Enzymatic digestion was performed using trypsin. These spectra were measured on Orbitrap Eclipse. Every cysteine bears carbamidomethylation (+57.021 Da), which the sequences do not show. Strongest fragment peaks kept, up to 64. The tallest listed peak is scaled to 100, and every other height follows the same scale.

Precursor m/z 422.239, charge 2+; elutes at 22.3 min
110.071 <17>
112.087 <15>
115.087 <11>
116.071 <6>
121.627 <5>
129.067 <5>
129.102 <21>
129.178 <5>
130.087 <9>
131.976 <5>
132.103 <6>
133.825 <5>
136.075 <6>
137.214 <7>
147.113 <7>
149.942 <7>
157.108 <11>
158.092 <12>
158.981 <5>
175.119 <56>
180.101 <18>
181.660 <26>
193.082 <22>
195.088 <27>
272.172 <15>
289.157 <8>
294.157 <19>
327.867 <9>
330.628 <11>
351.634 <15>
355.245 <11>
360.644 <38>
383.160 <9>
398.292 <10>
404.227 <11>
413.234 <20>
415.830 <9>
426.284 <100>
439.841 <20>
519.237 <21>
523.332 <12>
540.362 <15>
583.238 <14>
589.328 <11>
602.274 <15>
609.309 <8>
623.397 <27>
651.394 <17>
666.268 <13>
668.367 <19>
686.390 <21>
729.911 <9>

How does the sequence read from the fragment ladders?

The precursor's neutral mass is 842.463 Da, given m/z 422.239 and charge 2+.

b series, N-terminal end first, starting from the mass of a proton (1.007):
b(n) 355.245: +354.238 = a stretch of undetermined residues
b(n) 426.284: +71.039 = A
b(n) 523.332: +97.048 = P
b(n) 651.394: +128.062 = Q
From the end of the b ladder to the whole peptide (MH+, less water): 174.07 = perhaps S + S

That gives [gap 354.238]APQ[gap 174.07]; these steps do not settle the rest.

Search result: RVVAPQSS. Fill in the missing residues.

- RVV: calculated 354.238, observed 354.238
- SS: calculated 174.064, observed 174.07
Total: 842.461 Da calculated, 842.463 Da from the precursor.

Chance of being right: 95%
Peak annotations:
mz,ion
193.082,y(2)
355.245,b(3)
426.284,b(4)
523.332,b(5)
651.394,b(6)
623.397,a(6)
413.234,parent-H2O²⁺
112.087,Imm-R-NH3